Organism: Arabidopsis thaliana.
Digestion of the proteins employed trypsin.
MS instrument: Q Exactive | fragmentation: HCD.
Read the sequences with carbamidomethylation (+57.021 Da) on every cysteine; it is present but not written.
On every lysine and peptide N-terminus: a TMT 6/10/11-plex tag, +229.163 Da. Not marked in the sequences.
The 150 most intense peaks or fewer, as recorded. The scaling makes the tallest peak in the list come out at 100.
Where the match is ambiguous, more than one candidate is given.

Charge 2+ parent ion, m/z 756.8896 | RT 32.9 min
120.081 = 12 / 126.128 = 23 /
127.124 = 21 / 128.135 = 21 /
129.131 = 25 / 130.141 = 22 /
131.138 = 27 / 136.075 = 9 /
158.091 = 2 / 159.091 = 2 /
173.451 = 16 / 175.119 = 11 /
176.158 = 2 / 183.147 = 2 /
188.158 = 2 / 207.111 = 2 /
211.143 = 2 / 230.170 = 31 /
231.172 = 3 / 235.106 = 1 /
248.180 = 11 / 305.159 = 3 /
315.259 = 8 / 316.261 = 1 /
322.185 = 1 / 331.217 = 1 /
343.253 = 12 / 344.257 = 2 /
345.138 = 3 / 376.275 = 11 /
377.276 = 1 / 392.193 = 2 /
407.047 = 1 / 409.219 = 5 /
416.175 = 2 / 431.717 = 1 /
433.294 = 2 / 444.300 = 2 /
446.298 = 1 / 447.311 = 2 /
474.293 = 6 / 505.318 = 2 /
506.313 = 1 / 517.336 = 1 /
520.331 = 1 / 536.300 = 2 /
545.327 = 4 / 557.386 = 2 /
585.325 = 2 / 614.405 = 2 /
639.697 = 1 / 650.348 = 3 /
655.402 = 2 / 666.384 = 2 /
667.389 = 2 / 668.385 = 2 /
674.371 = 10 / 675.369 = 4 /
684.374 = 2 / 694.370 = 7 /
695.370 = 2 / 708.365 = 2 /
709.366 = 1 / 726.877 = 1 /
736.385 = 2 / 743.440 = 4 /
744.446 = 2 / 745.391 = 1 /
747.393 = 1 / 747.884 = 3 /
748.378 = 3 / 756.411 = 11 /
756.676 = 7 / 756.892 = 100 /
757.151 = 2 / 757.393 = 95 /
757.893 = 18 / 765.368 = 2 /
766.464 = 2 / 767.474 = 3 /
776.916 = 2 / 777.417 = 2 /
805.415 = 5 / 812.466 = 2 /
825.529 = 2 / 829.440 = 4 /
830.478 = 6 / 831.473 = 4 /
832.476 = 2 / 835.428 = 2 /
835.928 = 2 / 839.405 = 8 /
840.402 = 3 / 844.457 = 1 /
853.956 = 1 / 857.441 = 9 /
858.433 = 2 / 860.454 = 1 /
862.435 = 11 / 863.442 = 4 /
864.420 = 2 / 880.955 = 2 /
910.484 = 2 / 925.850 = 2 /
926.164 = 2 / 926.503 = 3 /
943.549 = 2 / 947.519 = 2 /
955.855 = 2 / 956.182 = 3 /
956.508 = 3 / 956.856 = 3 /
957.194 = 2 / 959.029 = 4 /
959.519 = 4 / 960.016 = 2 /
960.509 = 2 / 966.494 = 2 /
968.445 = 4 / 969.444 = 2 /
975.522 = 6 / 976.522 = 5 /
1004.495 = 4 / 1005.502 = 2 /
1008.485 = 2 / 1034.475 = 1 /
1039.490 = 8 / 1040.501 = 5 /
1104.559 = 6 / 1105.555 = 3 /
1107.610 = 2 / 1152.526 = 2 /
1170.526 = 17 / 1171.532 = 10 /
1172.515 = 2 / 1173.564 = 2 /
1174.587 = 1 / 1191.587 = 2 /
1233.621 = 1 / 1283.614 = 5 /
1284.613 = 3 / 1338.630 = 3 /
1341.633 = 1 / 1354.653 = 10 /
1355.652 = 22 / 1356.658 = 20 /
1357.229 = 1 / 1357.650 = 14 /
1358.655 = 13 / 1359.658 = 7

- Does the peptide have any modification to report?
  The answer is no.

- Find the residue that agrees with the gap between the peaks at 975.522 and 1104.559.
  Spacing 129.037 -> glutamate (E), residue mass 129.043.

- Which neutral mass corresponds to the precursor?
  The neutral mass is 1511.765 Da, from (m/z − 1.00728) × 2.

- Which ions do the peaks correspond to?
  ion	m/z
y1 +R	175.119
y2 +F	322.185
y3 +S	409.219
y6 +GLE	708.365
y7 +M	839.405
y8 +E	968.445
y9 +A	1039.490
y10 +M	1170.526
b1 +L	343.253
b2 +M	474.293
b3 +A	545.327
b4 +E	674.371
b5 +M	805.415
b6 +G	862.435
b7 +L	975.522
b8 +E	1104.559
b9 +S	1191.587
y1-17	158.091
y2-17	305.159
y3-17	392.193
y10-18	1152.526
b9-18	1173.564
a1	315.259
a2	446.298
a3	517.336
a5	777.417
a7	947.519
prec-18^2+	747.884
prec-17^2+	748.378
prec^2+	756.892
imm(F)	120.081
cleaved tag	230.170
reporter ion	126.128
reporter ion	127.124
reporter ion	128.135
reporter ion	129.131
reporter ion	130.141
reporter ion	131.138
cleaved tag 13C	231.172
a1 13C	316.261
b1 13C	344.257
b4 13C	675.369
y6 13C	709.366
prec^2+ 13C	757.393
prec^2+ 13C2	757.893
y7 13C	840.402
b6 13C	863.442
y8 13C	969.444
b7 13C	976.522
y9 13C	1040.501
b8 13C	1105.555
y10 13C	1171.532

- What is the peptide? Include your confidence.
  1. LMAEMGLESFR (99%)

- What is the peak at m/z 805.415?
  The signal at m/z 805.415 corresponds to b5, namely the first 5 residues (LMAEM), charge 1+.

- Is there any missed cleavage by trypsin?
  None present.

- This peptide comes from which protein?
  Beta-glucosidase 7 (BGLU7, Q9LZJ1), residues 86 to 96 (shared; other genes: 9).